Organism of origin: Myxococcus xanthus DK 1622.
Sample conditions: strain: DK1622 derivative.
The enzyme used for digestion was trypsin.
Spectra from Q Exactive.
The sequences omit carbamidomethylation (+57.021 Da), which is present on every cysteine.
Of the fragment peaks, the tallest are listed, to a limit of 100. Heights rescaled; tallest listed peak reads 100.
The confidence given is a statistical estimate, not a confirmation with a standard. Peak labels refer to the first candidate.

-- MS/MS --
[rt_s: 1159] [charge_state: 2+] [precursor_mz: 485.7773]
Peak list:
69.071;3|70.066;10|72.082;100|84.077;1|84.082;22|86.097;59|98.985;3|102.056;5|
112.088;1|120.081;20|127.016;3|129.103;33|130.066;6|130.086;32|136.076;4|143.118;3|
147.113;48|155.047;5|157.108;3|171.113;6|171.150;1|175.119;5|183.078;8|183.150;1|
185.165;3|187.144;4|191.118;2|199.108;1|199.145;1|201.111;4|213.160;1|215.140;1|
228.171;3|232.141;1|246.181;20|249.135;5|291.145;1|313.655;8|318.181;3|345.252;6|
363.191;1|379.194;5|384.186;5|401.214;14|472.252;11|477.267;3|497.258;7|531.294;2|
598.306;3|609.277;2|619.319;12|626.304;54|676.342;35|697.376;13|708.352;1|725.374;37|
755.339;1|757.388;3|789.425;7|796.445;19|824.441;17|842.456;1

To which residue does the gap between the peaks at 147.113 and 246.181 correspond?
Observed difference: 99.068. Matching residue: valine (V). Residue mass: 99.068.

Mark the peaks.
m/z 147.113: y1 +K
m/z 246.181: y2 +V
m/z 345.252: y3 +V
m/z 497.258: b4
m/z 249.135: b4(2+)
m/z 626.304: b5 +E
m/z 313.655: b5(2+)
m/z 725.374: b6 +V
m/z 363.191: b6(2+)
m/z 824.441: b7 +V
m/z 129.103: y1-H2O
m/z 130.086: y1-NH3
m/z 228.171: y2-H2O
m/z 609.277: b5-NH3
m/z 708.352: b6-NH3
m/z 598.306: a5
m/z 697.376: a6
m/z 796.445: a7
m/z 477.267: prec-NH3(2+)
m/z 171.150: int. VV-CO
m/z 199.145: int. VV
m/z 70.066: imm P
m/z 72.082: imm V
m/z 84.082: imm K-NH3
m/z 102.056: imm E
m/z 112.088: imm R-NH3

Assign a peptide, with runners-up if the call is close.
RGPWEVVK
Reliability: highly likely

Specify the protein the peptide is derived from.
Membrane protein insertase YidC (yidC, Q1CVG1), residues 189 to 196.